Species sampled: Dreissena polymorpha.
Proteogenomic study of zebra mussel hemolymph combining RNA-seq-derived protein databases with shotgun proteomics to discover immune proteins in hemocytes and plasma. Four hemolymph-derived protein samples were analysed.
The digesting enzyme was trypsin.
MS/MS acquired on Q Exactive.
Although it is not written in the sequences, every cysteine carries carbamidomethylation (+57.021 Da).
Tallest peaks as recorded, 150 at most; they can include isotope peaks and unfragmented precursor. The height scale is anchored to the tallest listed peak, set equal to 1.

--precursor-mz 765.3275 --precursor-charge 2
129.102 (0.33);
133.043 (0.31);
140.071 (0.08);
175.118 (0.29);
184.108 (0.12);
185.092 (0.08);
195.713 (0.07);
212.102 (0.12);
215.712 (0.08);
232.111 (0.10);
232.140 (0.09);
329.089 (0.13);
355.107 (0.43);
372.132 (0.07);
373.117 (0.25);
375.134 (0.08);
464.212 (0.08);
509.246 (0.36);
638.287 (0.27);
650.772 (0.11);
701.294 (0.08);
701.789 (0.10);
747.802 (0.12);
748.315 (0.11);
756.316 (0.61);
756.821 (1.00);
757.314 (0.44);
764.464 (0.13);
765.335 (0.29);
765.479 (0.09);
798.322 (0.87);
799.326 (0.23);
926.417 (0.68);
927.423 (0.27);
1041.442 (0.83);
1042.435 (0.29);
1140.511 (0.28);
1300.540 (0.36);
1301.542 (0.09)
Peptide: QTCVDKCEGGYGR [99%]
PTMs: only the fixed ones; Molecular formula: C60H96N20O23S2; Monoisotopic mass: 1528.6399 Da; Cleavages seen: 10 of 12; From protein: Apple domain-containing protein (DPMN_062230, A0A9D4C9F4); Position in protein: 216-228; Measured neutral mass: 1528.640 Da; Order not shown by the fragments: G9-Y11
Ions assigned: immonium C(cam) = 133.043, y1 = 175.118, b2-H2O = 212.102, y2 = 232.140, b3-H2O = 372.132, b3-NH3 = 373.117, internal CVD = 375.134, y5 = 509.246, y6 = 638.287, y11^2 = 650.772, y12^2 = 701.294, y12^2+i = 701.789, parent-H2O^2 = 756.316, parent-NH3^2 = 756.821, y7 = 798.322, y7+i = 799.326, y8 = 926.417, y8+i = 927.423, y9 = 1041.442, y10 = 1140.511, y11 = 1300.540, y11+i = 1301.542